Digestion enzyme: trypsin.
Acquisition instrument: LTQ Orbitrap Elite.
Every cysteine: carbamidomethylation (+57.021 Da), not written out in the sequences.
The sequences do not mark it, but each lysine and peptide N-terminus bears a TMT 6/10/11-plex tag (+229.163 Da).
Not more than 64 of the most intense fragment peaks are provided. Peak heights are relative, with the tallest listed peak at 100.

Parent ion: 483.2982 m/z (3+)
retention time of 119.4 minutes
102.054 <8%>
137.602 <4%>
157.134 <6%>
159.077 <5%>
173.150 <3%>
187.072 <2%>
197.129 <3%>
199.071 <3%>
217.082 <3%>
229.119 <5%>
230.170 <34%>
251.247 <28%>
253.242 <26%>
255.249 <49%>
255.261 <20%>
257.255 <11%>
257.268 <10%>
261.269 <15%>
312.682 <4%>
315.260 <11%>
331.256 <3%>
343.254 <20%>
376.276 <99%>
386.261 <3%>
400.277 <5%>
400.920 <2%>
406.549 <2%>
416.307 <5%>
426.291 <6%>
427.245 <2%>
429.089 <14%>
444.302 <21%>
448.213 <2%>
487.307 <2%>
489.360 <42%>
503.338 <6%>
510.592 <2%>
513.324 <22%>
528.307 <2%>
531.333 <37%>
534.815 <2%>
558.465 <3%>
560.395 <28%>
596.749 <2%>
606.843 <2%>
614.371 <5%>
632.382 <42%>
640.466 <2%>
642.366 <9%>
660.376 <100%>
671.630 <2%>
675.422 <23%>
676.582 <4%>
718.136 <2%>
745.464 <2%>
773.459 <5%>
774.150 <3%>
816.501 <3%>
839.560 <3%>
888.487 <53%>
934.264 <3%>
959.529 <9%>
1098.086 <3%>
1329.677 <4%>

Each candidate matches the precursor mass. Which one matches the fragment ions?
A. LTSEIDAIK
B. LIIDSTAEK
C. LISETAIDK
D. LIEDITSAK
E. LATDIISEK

A

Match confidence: 0.99
Assignments: 660.376 = b4, 376.276 = y1, 888.487 = b6, 632.382 = a4, 489.360 = y2, 531.333 = b3, 230.170 = intact tag, 560.395 = y3, 675.422 = y4, 513.324 = b3-H2O, 444.302 = b2, 343.254 = b1, 315.260 = a1, 959.529 = b7, 642.366 = b4-H2O, 102.054 = E immonium, 426.291 = b2-H2O, 503.338 = a3, 773.459 = b5, 229.119 = int. ID, 159.077 = int. DA-CO, 416.307 = a2, 199.071 = int. SE-H2O, 217.082 = int. SE, 745.464 = a5, 187.072 = int. DA